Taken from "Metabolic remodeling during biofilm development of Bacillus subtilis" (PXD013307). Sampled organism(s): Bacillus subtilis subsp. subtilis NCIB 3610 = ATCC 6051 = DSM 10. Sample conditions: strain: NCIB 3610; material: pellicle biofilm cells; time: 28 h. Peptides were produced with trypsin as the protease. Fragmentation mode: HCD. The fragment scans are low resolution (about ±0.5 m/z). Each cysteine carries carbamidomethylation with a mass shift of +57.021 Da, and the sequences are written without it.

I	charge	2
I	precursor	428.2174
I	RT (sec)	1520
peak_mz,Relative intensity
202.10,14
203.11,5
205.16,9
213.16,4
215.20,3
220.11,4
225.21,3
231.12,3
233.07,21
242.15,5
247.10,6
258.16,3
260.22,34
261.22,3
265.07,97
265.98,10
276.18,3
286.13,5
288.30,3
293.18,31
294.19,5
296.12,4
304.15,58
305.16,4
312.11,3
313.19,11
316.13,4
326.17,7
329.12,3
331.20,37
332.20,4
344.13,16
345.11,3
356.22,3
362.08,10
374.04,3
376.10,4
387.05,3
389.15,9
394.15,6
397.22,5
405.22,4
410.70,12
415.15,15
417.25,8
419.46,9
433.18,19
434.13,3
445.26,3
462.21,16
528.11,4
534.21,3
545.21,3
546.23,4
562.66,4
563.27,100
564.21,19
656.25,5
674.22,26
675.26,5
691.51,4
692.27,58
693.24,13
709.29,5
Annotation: y2 +IK (260.22), y3 +A (331.20), y4 +M (462.21), y5 +T (563.27), y6 +E (692.27), b2 +YE (293.18), b3 +T (394.15), b6 +MAI (709.29), y2-H2O (242.15), y3-H2O (313.19), y5-NH3 (546.23), b3-H2O (376.10), a2 (265.07), parent-H2O 2+ (419.46), y5 13C (564.21), y6 13C (693.24)
Call: YETMAIK - 99%
Mods: none | Molecular formula: C38H62N8O12S | Calculated mass: 854.4208 Da | Matched intensity: 55% | Backbone bonds with an ion: 6 of 6 | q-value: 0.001 | Protein: 3-oxoacyl-[acyl-carrier-protein] synthase 2 (fabF, O34340) | Protein's organism: Bacillus subtilis | Measured neutral mass: 854.420 Da | Stretches of unproven order: none